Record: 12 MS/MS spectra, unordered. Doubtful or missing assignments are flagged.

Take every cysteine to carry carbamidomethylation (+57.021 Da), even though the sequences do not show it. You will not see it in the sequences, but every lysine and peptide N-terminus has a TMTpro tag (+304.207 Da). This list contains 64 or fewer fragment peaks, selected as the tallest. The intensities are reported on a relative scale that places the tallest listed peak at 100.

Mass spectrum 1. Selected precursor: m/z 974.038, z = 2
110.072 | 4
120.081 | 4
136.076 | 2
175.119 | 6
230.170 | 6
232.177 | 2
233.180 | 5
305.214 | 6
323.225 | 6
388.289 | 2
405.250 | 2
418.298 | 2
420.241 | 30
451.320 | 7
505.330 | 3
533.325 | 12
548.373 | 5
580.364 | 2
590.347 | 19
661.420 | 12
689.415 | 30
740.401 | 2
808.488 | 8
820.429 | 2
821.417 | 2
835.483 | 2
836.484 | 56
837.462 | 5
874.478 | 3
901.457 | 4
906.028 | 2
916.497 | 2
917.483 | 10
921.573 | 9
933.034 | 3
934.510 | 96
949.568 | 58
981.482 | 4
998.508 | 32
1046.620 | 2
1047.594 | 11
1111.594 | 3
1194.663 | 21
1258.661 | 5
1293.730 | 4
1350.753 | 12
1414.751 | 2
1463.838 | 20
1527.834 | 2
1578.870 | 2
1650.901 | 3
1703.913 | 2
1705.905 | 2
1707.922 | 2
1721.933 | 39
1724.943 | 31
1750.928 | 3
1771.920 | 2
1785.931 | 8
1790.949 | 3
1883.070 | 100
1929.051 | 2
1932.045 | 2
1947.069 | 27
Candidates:
- DLGVFIPPPLSQGM[+15.9949]R [0.99]
Mods: oxidation on M14
Molecular formula: C82[13C]7H144N20[15N]2O24S
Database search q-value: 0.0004
Protein match: Eukaryotic translation initiation factor 4 gamma 2 (EIF4G2, A0A9F5J756)
Location: 401-415
Precursor neutral mass: 1946.061 Da
Order not shown by the fragments: P8-M14
Peak assignments: 934.510 is y_9-CH4SO+ | 949.568 is b_6+ | 836.484 is b_5+ | 998.508 is y_9+ | 689.415 is b_4+ | 420.241 is b_1+ | 1947.069 is parent+ | 1194.663 is y_11-CH4SO+ | 1463.838 is y_14-CH4SO+ | 590.347 is b_3+ | 1350.753 is y_13-CH4SO+ | 533.325 is b_2+ | 661.420 is a_4+ | 1047.594 is y_10-CH4SO+ | 921.573 is a_6+ | 808.488 is a_5+ | 175.119 is y_1+ | 305.214 is cleaved tag | 837.462 is y_8-CH4SO+ | 1258.661 is y_11+ | 901.457 is y_8+ | 1293.730 is y_12-CH4SO+ | 120.081 is F immonium | 981.482 is y_9-NH3+ | 1111.594 is y_10+ | 505.330 is a_2+ | 1527.834 is y_14+ | 1414.751 is y_13+ | 740.401 is y_7-CH4SO+ | 1046.620 is b_7+ | 405.250 is IPPP internal

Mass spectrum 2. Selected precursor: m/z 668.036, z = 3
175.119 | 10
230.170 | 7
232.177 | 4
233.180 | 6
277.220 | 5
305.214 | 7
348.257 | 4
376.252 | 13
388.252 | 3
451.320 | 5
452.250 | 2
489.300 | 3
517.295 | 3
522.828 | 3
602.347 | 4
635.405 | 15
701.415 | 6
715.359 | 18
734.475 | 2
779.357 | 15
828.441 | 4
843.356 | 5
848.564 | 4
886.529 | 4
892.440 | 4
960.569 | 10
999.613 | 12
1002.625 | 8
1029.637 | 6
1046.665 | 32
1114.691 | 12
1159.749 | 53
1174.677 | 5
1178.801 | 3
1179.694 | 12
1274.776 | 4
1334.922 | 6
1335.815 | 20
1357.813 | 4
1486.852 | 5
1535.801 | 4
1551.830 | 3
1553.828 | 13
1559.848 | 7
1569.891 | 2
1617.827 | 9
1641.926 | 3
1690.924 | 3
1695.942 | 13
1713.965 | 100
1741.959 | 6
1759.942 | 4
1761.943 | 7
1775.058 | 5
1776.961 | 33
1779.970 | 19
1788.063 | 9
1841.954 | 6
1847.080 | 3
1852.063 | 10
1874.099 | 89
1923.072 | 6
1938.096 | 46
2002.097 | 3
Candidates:
- M[+15.9949]EM[+15.9949]DIPTQIKR [0.99]
Mods: oxidation on M1 and oxidation on M3
Molecular formula: C73[13C]14H150N18[15N]4O26S2
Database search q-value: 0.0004
Protein match: Titin (TTN, A0A9F5I8Y1)
Location: 786-796
Precursor neutral mass: 2001.086 Da
Order not shown by the fragments: E2-M3, P6-T7, Q8-K10
Peak assignments: 1159.749 is y_7+ | 1046.665 is y_6+ | 779.357 is b_4-CH4SO+ | 175.119 is y_1+ | 305.214 is cleaved tag | 1029.637 is y_6-NH3+ | 1486.852 is y_10-CH4SO+ | 843.356 is b_4+ | 1274.776 is y_8+ | 892.440 is b_5-CH4SO+ | 1357.813 is y_9-CH4SO+ | 848.564 is y_4+ | 2002.097 is parent+ | 517.295 is b_2-CH4SO+ | 452.250 is b_1+

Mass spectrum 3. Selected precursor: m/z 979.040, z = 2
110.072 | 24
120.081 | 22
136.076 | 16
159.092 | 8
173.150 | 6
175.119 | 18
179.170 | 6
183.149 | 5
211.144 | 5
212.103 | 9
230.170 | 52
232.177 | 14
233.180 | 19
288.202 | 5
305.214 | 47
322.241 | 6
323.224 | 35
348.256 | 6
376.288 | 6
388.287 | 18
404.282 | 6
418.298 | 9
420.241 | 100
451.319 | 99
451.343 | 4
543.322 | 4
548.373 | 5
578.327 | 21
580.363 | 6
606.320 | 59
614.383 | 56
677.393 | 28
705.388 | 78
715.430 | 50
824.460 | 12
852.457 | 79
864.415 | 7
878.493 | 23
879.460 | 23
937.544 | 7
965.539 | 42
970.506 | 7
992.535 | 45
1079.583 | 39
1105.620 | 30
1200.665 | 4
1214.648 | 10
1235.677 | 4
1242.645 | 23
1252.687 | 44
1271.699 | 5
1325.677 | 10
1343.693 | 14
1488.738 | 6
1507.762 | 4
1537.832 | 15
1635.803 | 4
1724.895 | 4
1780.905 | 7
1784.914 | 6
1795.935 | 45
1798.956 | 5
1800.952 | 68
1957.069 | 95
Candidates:
- DWVFLNYTYK [0.80]
- DWVFINYTYK [0.15]
Leucine and isoleucine cannot be told apart here.
Precursor neutral mass: 1956.065 Da
Peak assignments (top candidate): 420.241 is b_1+ | 451.319 is y_1+ | 1957.069 is parent+ | 852.457 is b_4+ | 705.388 is b_3+ | 606.320 is b_2+ | 614.383 is y_2+ | 715.430 is y_3+ | 305.214 is cleaved tag | 992.535 is y_5+ | 1252.687 is y_7+ | 965.539 is b_5+ | 1079.583 is b_6+ | 1105.620 is y_6+ | 677.393 is a_3+ | 878.493 is y_4+ | 1242.645 is b_7+ | 120.081 is F immonium | 578.327 is a_2+ | 136.076 is Y immonium | 1537.832 is y_9+ | 1343.693 is b_8+ | 824.460 is a_4+ | 1325.677 is b_8-H2O+ | 1214.648 is a_7+ | 159.092 is W immonium | 937.544 is a_5+ | 1488.738 is b_9-H2O+

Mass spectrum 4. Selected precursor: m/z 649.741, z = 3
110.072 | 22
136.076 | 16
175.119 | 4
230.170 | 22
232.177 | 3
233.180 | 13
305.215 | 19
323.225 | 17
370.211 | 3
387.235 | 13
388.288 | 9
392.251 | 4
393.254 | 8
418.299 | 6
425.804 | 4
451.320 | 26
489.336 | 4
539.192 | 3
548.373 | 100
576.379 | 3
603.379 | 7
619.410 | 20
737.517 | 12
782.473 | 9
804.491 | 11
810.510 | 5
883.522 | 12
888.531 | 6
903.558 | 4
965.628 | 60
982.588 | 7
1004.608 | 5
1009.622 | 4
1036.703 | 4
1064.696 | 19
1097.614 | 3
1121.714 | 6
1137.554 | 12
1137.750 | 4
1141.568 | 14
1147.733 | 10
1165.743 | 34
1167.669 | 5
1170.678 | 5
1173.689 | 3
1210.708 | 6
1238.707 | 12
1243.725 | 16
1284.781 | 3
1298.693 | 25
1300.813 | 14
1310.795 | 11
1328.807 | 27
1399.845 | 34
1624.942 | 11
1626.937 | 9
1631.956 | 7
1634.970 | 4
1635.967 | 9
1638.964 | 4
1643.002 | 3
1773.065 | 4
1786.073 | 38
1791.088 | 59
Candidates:
- KLDVTYAPK [0.99]
Mods: only the fixed ones
Molecular formula: C72[13C]21H154N14[15N]6O23
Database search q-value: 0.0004
Protein match: B-cell receptor CD22 (LOC112542807, A0A9F5J3T1)
Location: 658-666
Precursor neutral mass: 1946.201 Da
Order not shown by the fragments: none
Peak assignments: 548.373 is y_2+ | 965.628 is b_3+ | 1399.845 is b_7+ | 1165.743 is b_5+ | 1328.807 is b_6+ | 451.320 is y_1+ | 619.410 is y_3+ | 1064.696 is b_4+ | 305.215 is cleaved tag | 136.076 is Y immonium | 1300.813 is a_6+ | 737.517 is b_1+ | 883.522 is y_5+ | 1310.795 is b_6-H2O+ | 1147.733 is b_5-H2O+ | 782.473 is y_4+ | 982.588 is y_6+ | 1210.708 is y_8+ | 1137.750 is a_5+ | 425.804 is b_2++ | 1036.703 is a_4+ | 1097.614 is y_7+

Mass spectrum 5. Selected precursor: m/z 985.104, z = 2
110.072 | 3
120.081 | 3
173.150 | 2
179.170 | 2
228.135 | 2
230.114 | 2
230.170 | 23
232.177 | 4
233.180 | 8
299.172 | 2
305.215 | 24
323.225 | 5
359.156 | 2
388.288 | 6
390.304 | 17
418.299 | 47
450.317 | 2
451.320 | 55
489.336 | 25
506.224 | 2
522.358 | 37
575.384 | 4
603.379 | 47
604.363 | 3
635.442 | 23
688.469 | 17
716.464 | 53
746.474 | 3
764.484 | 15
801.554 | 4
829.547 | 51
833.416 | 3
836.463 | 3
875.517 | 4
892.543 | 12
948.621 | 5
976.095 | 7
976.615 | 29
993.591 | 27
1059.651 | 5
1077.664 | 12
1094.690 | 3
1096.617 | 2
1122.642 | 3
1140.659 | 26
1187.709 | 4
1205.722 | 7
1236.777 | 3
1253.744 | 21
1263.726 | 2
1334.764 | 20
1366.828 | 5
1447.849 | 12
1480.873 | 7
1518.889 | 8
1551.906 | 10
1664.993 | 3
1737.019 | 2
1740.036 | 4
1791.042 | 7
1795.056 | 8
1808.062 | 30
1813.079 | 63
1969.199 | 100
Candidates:
- LANILFTQELAK [0.99]
Mods: only the fixed ones
Molecular formula: C79[13C]14H155N17[15N]4O24
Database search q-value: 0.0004
Protein match: Retinol dehydrogenase 11-like (LOC103052660, A0A9F2WIG1)
Location: 77-88
Precursor neutral mass: 1968.193 Da
Order not shown by the fragments: none
Peak assignments: 1969.199 is parent+ | 451.320 is y_1+ | 716.464 is b_4+ | 829.547 is b_5+ | 603.379 is b_3+ | 418.299 is b_1+ | 522.358 is y_2+ | 976.615 is b_6+ | 993.591 is y_6+ | 1140.659 is y_7+ | 489.336 is b_2+ | 305.215 is cleaved tag | 635.442 is y_3+ | 1253.744 is y_8+ | 1334.764 is b_9+ | 390.304 is a_1+ | 688.469 is a_4+ | 764.484 is y_4+ | 1447.849 is b_10+ | 1077.664 is b_7+ | 892.543 is y_5+ | 1551.906 is y_11+ | 1518.889 is b_11+ | 976.095 is parent-H2O++ | 1205.722 is b_8+ | 1480.873 is y_10+ | 1366.828 is y_9+ | 948.621 is a_6+ | 1059.651 is b_7-H2O+ | 1187.709 is b_8-H2O+ | 575.384 is a_3+ | 801.554 is a_5+ | 875.517 is y_5-NH3+ | 746.474 is y_4-H2O+ | 120.081 is F immonium | 1122.642 is y_7-H2O+ | 359.156 is TQE internal | 299.172 is ANI internal | 230.114 is TQ internal | 506.224 is FTQE internal | 228.135 is NI internal

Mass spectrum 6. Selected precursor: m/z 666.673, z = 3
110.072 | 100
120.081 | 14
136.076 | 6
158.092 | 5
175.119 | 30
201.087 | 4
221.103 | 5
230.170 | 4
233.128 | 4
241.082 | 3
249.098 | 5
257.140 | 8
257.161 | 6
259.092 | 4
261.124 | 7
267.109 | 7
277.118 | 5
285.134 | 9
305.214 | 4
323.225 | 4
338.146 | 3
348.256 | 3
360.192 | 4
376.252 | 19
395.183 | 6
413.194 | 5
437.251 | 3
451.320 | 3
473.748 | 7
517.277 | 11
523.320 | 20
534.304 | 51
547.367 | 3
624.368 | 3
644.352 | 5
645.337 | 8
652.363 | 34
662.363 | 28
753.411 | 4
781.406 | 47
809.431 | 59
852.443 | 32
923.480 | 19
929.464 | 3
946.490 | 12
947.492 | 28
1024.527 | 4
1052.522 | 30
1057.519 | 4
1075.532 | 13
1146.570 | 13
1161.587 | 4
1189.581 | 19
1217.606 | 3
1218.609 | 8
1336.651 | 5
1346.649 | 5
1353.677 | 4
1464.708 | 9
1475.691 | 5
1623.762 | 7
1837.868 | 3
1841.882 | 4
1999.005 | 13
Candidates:
- AFEEAAEHFQPYVR [0.99]
Mods: only the fixed ones
Molecular formula: C86[13C]7H133N21[15N]2O26
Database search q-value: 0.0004
Protein match: Calsequestrin (CASQ2, A0A9F2WK48)
Location: 181-194
Precursor neutral mass: 1996.997 Da
Order not shown by the fragments: Y12-V13
Peak assignments: 110.072 is H immonium | 809.431 is y_6+ | 534.304 is y_4+ | 781.406 is b_4+ | 652.363 is b_3+ | 852.443 is b_5+ | 1052.522 is b_7+ | 175.119 is y_1+ | 662.363 is y_5+ | 523.320 is b_2+ | 376.252 is b_1+ | 1189.581 is b_8+ | 923.480 is b_6+ | 120.081 is F immonium | 1146.570 is y_9+ | 1075.532 is y_8+ | 946.490 is y_7+ | 517.277 is y_4-NH3+ | 1464.708 is b_10+ | 285.134 is HF internal | 645.337 is y_5-NH3+ | 257.140 is HF-CO internal | 261.124 is PY internal | 267.109 is EH internal | 473.748 is y_7++ | 136.076 is Y immonium | 257.161 is y_2-NH3+ | 249.098 is EH-H2O internal | 1336.651 is b_9+ | 1475.691 is y_12+ | 1346.649 is y_11+ | 277.118 is FE internal | 413.194 is HFQ internal | 158.092 is y_1-NH3+ | 305.214 is cleaved tag | 753.411 is a_4+ | 1057.519 is y_8-H2O+ | 233.128 is PY-CO internal | 201.087 is EA internal | 1024.527 is a_7+ | 1161.587 is a_8+ | 360.192 is PYV internal | 259.092 is EE internal | 338.146 is AEH internal | 624.368 is a_3+ | 1217.606 is y_10+ | 348.256 is a_1+ | 929.464 is y_7-NH3+ | 241.082 is EE-H2O internal | 437.251 is y_3+

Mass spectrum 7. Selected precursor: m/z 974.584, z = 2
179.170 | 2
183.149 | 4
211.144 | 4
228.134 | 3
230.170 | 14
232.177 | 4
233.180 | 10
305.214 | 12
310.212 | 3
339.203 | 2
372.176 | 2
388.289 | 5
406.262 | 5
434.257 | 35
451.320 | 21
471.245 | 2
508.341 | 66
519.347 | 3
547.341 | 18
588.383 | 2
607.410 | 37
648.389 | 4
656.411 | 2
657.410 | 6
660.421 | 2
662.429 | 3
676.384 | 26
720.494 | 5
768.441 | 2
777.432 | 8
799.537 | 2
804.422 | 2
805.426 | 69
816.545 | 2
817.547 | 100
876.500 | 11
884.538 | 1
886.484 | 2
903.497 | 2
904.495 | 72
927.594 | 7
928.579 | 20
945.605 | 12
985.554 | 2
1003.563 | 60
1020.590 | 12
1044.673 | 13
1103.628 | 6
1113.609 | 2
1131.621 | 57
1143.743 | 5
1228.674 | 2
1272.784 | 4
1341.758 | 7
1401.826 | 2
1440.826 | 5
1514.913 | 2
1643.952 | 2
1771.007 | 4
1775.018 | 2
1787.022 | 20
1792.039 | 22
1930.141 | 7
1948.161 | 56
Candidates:
- ELEEVVQPIVGK [0.99]
Mods: only the fixed ones
Molecular formula: C76[13C]14H152N16[15N]4O26
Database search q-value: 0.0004
Protein match: 78 kDa glucose-regulated protein (HSPA5, A0A9F5IKI6)
Location: 620-631
Precursor neutral mass: 1947.153 Da
Order not shown by the fragments: none
Peak assignments: 817.547 is y_5+ | 904.495 is b_5+ | 805.426 is b_4+ | 508.341 is y_2+ | 1003.563 is b_6+ | 1131.621 is b_7+ | 1948.161 is parent+ | 607.410 is y_3+ | 434.257 is b_1+ | 676.384 is b_3+ | 451.320 is y_1+ | 928.579 is y_6-NH3+ | 547.341 is b_2+ | 1044.673 is y_7+ | 305.214 is cleaved tag | 945.605 is y_6+ | 876.500 is a_5+ | 777.432 is a_4+ | 1341.758 is b_9+ | 1103.628 is a_7+ | 406.262 is a_1+ | 1440.826 is b_10+ | 720.494 is y_4+ | 1143.743 is y_8+ | 183.149 is PI-CO internal | 648.389 is a_3+ | 211.144 is PI internal | 1272.784 is y_9+ | 228.134 is VQ internal | 519.347 is a_2+ | 310.212 is PIV internal | 1113.609 is b_7-H2O+ | 1401.826 is y_10+ | 1228.674 is b_8+ | 1514.913 is y_11+ | 985.554 is b_6-H2O+ | 471.245 is LEEV internal | 372.176 is LEE internal | 339.203 is QPI internal | 886.484 is b_5-H2O+

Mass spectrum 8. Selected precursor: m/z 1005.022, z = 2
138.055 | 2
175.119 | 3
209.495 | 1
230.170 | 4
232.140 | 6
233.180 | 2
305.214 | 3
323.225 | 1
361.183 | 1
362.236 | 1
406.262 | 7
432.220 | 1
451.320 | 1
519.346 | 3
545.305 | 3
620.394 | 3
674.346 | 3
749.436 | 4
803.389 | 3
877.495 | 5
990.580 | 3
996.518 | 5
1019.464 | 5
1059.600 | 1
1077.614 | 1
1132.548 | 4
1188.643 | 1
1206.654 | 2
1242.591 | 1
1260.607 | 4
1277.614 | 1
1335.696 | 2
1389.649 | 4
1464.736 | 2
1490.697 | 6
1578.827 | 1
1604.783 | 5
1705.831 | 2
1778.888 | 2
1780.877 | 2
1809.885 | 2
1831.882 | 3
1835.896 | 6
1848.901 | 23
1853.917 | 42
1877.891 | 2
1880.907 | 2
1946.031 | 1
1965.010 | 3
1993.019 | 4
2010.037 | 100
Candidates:
- TLTEQLSEEELAEGR [0.99]
Mods: only the fixed ones
Molecular formula: C78[13C]7H142N20[15N]2O33
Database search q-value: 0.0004
Protein match: Malic enzyme (ME2, A0A9F5MRL0)
Location: 497-511
Precursor neutral mass: 2008.029 Da
Order not shown by the fragments: none
Peak assignments: 406.262 is b_1+ | 232.140 is y_2+ | 1490.697 is y_13+ | 877.495 is b_5+ | 1019.464 is y_9+ | 1260.607 is y_11+ | 749.436 is b_4+ | 1132.548 is y_10+ | 1389.649 is y_12+ | 545.305 is y_5+ | 803.389 is y_7+ | 519.346 is b_2+ | 674.346 is y_6+ | 990.580 is b_6+ | 305.214 is cleaved tag | 620.394 is b_3+ | 175.119 is y_1+ | 1464.736 is b_10+ | 1335.696 is b_9+ | 1206.654 is b_8+ | 432.220 is y_4+ | 1077.614 is b_7+ | 1188.643 is b_8-H2O+ | 1059.600 is b_7-H2O+ | 1242.591 is y_11-H2O+ | 361.183 is y_3+

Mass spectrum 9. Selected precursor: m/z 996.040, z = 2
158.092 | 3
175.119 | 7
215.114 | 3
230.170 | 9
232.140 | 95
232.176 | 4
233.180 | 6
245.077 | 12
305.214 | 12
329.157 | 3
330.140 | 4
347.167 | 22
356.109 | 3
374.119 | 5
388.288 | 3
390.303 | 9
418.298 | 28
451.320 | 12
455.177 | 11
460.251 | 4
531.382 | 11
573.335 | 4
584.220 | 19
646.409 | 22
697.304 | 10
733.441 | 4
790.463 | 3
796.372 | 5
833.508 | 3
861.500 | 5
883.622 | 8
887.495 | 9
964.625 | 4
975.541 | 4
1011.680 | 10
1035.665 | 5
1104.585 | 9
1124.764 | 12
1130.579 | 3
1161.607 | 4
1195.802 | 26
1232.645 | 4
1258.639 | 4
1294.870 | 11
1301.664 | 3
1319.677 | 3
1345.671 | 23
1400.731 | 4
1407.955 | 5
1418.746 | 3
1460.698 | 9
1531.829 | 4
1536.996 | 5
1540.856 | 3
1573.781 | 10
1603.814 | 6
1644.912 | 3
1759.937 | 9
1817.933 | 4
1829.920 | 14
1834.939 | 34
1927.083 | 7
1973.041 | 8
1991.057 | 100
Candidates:
- LIDSGANEGASVLLDGR [0.99]
Mods: only the fixed ones
Molecular formula: C78[13C]7H144N22[15N]2O30
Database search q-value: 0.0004
Protein match: Methylmalonate-semialdehyde/malonate-semialdehyde dehydrogenase [acylating], mitochondrial (ALDH6A1, A0A9F3VZN7)
Location: 372-388
Precursor neutral mass: 1990.065 Da
Order not shown by the fragments: none
Peak assignments: 232.140 is y_2+ | 418.298 is b_1+ | 1345.671 is y_14+ | 347.167 is y_3+ | 646.409 is b_3+ | 305.214 is cleaved tag | 531.382 is b_2+ | 1573.781 is y_16+ | 1460.698 is y_15+ | 1759.937 is b_15+ | 390.303 is a_1+ | 1104.585 is b_8+ | 887.495 is y_9+ | 175.119 is y_1+ | 861.500 is b_6+ | 1531.829 is b_13+ | 330.140 is y_3-NH3+ | 1258.639 is y_13+ | 1232.645 is b_10+ | 1161.607 is b_9+ | 573.335 is y_5+ | 733.441 is b_4+ | 975.541 is b_7+ | 460.251 is y_4+ | 1400.731 is b_12-H2O+ | 790.463 is b_5+ | 1418.746 is b_12+ | 329.157 is y_3-H2O+ | 215.114 is y_2-NH3+ | 1319.677 is b_11+ | 833.508 is a_6+ | 1130.579 is y_11+ | 1644.912 is b_14+ | 158.092 is y_1-NH3+ | 1301.664 is b_11-H2O+

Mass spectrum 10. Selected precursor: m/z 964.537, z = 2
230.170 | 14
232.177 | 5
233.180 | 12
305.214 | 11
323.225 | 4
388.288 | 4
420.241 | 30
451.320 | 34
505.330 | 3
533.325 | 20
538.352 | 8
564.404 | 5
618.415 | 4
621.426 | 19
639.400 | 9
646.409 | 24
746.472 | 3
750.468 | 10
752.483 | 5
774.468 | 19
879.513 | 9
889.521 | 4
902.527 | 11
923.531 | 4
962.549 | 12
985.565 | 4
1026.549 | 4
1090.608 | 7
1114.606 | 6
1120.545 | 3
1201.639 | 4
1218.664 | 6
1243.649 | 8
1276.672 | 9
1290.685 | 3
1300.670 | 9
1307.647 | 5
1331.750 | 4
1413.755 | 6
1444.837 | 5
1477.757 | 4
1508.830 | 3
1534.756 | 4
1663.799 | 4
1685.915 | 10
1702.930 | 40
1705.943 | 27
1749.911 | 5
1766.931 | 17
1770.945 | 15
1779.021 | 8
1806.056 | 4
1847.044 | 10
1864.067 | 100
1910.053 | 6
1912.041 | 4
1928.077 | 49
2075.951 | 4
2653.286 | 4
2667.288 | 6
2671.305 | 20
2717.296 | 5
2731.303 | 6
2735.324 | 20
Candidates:
- DLLQQM[+15.9949]EEGLK [0.99]
Mods: oxidation on M6
Molecular formula: C71[13C]14H144N16[15N]4O27S
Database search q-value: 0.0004
Protein match: LanC-like protein 2 (LANCL2, A0A9F2KUB8)
Location: 88-98
Precursor neutral mass: 1927.059 Da
Order not shown by the fragments: none
Peak assignments: 1928.077 is parent+ | 451.320 is y_1+ | 420.241 is b_1+ | 646.409 is b_3+ | 533.325 is b_2+ | 621.426 is y_3+ | 774.468 is b_4+ | 962.549 is y_6-CH4SO+ | 902.527 is b_5+ | 305.214 is cleaved tag | 750.468 is y_4+ | 879.513 is y_5+ | 1300.670 is b_9-CH4SO+ | 1243.649 is b_8-CH4SO+ | 1090.608 is y_7-CH4SO+ | 1413.755 is b_10-CH4SO+ | 1218.664 is y_8-CH4SO+ | 1114.606 is b_7-CH4SO+ | 1444.837 is y_10-CH4SO+ | 1307.647 is b_8+ | 564.404 is y_2+ | 985.565 is b_6-CH4SO+ | 1331.750 is y_9-CH4SO+ | 618.415 is a_3+ | 1026.549 is y_6+ | 1477.757 is b_10+ | 1508.830 is y_10+ | 746.472 is a_4+ | 505.330 is a_2+

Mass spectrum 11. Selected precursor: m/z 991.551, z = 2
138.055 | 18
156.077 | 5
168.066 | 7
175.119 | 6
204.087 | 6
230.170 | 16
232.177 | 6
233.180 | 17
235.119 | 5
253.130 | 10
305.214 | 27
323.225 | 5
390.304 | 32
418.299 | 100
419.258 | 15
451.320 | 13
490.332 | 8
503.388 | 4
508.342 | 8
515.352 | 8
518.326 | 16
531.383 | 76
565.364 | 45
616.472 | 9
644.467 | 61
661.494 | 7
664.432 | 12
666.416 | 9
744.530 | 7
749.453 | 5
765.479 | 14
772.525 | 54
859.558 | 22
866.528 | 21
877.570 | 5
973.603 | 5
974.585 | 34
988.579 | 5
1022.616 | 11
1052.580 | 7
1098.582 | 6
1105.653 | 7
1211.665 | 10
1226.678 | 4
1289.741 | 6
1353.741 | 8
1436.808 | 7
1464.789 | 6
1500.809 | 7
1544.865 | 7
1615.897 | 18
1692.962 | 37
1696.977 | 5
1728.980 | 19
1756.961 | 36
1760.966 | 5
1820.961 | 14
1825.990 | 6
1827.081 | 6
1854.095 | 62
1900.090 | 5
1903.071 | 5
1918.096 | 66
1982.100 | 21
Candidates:
- IFTM[+15.9949]M[+15.9949]GVTTVGGK [0.99]
Mods: oxidation on M4 and oxidation on M5
Molecular formula: C75[13C]14H150N16[15N]4O25S2
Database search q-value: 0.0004
Protein match: Mannose-binding protein-like (LOC112540368, A0A9F5IUA9)
Location: 37-49
Precursor neutral mass: 1981.087 Da
Order not shown by the fragments: G6-V7, V10-G11
Peak assignments: 418.299 is b_1+ | 565.364 is b_2+ | 390.304 is a_1+ | 305.214 is cleaved tag | 1982.100 is parent+ | 866.528 is y_6+ | 765.479 is y_5+ | 451.320 is y_1+ | 664.432 is y_4+ | 1022.616 is y_8+ | 666.416 is b_3+ | 1353.741 is y_11-CH4SO+ | 508.342 is y_2+ | 490.332 is y_2-H2O+ | 1052.580 is b_7-CH4SO+ | 1105.653 is y_9-CH4SO+ | 1500.809 is y_12-CH4SO+ | 749.453 is b_4-CH4SO+

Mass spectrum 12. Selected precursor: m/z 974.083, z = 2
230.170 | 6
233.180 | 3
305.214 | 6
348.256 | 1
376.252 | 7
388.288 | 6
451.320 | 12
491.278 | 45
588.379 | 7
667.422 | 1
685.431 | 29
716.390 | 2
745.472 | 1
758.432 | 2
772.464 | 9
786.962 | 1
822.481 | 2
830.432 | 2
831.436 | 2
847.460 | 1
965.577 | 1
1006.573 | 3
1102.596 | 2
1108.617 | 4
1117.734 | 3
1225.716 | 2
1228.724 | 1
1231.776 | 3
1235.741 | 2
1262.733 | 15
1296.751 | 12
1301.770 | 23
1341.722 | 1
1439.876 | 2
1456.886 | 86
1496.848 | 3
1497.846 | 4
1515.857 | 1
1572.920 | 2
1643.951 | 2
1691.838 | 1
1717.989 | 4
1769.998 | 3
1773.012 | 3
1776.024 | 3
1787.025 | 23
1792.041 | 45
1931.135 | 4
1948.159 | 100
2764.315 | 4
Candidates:
- ADPQNKPHK [0.99]
Mods: only the fixed ones
Molecular formula: C68[13C]21H146N18[15N]6O23
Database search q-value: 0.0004
Protein match: Atypical kinase COQ8A, mitochondrial (COQ8A, A0A9F2WD58)
Location: 187-195
Precursor neutral mass: 1946.151 Da
Order not shown by the fragments: P3-Q4
Peak assignments: 1456.886 is y_7+ | 491.278 is b_2+ | 685.431 is y_3+ | 1262.733 is b_6+ | 451.320 is y_1+ | 772.464 is PQNK internal | 376.252 is b_1+ | 588.379 is y_2+ | 305.214 is cleaved tag | 1497.846 is b_8+ iso1 | 1496.848 is b_8+ | 1231.776 is y_5+ | 1117.734 is y_4+ | 1006.573 is PQNKPH internal | 716.390 is b_4+ | 831.436 is b_5+ iso1 | 830.432 is b_5+ | 348.256 is a_1+ | 965.577 is parent-NH3++ | 667.422 is y_3-H2O+

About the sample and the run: Sample source (organism): Python bivittatus. Protein cleavage by trypsin. The measurements were made on Q Exactive HF-X. The peak lists were processed by MaxQuant, which moves fragments of known charge to their 1+ m/z.